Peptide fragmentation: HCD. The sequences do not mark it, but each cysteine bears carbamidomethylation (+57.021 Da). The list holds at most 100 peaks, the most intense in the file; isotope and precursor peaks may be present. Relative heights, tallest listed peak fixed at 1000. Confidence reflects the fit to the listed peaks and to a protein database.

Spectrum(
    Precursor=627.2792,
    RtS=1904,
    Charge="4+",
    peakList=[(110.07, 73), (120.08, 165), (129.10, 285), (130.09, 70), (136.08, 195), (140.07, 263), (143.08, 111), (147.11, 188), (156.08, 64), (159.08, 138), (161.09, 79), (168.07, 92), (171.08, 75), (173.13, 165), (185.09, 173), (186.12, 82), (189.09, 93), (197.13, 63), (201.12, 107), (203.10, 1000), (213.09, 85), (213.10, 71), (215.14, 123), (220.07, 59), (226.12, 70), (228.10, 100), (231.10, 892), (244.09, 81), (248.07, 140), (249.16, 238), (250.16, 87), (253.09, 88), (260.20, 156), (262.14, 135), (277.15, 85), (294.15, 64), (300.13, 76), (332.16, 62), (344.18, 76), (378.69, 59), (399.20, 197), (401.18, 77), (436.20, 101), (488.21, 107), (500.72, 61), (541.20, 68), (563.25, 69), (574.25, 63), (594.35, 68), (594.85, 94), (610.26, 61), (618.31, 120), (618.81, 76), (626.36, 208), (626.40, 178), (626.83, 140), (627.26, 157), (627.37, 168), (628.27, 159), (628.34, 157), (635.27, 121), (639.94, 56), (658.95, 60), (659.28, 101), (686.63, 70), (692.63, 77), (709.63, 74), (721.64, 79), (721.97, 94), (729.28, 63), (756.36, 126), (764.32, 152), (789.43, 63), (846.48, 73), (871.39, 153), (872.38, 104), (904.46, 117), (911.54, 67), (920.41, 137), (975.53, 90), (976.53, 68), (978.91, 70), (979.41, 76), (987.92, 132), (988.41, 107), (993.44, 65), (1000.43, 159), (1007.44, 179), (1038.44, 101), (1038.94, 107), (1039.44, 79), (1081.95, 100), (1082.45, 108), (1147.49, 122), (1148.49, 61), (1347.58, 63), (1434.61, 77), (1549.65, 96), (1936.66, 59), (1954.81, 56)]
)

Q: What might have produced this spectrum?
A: TELSTGSSGHDSSLFEDKNDHDK (firm)

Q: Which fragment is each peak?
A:
| m/z | ion |
|---|---|
| 110.07 | H immonium |
| 120.08 | F immonium |
| 129.10 | y1-H2O+ |
| 130.09 | y1-NH3+ |
| 147.11 | y1+ |
| 159.08 | int(TG) |
| 161.09 | int(ST-CO) |
| 171.08 | int(ST-H2O) |
| 173.13 | int(LS-CO) |
| 189.09 | int(ST) |
| 201.12 | int(LS) |
| 203.10 | a2+ |
| 213.09 | b2-H2O+ |
| 231.10 | b2+ |
| 253.09 | int(HD) |
| 262.14 | y2+ |
| 344.18 | b3+ |
| 378.69 | y6++ |
| 399.20 | y3+ |
| 436.20 | y7++ |
| 500.72 | y8++ |
| 574.25 | y9++ |
| 610.26 | y5-H2O+ |
| 639.94 | y17+++ |
| 658.95 | y18+++ |
| 659.28 | y18+++ isotope |
| 692.63 | y19+++ |
| 721.64 | y20+++ |
| 721.97 | y20+++ isotope |
| 756.36 | y6+ |
| 871.39 | y7+ |
| 872.38 | y15++ |
| 978.91 | y18-H2O++ |
| 979.41 | y18-H2O++ isotope |
| 987.92 | y18++ |
| 1000.43 | y8+ |
| 1038.44 | y19++ |
| 1038.94 | y19++ isotope |
| 1039.44 | y19++ 2nd isotope |
| 1081.95 | y20++ |
| 1082.45 | y20++ isotope |
| 1147.49 | y9+ |
| 1148.49 | y9+ isotope |
| 1549.65 | y13+ |

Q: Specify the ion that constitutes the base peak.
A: The signal at m/z 203.10 corresponds to a2+, namely the first 2 residues (TE), charge 1+, minus CO.

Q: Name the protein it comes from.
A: Bromodomain-containing protein 7 (BRD7, Q9NPI1), residues 35 to 57.

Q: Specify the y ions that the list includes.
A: y1, y2, y3, y6, y7, y8, y9, y13, y15, y17, y18, y19 and y20.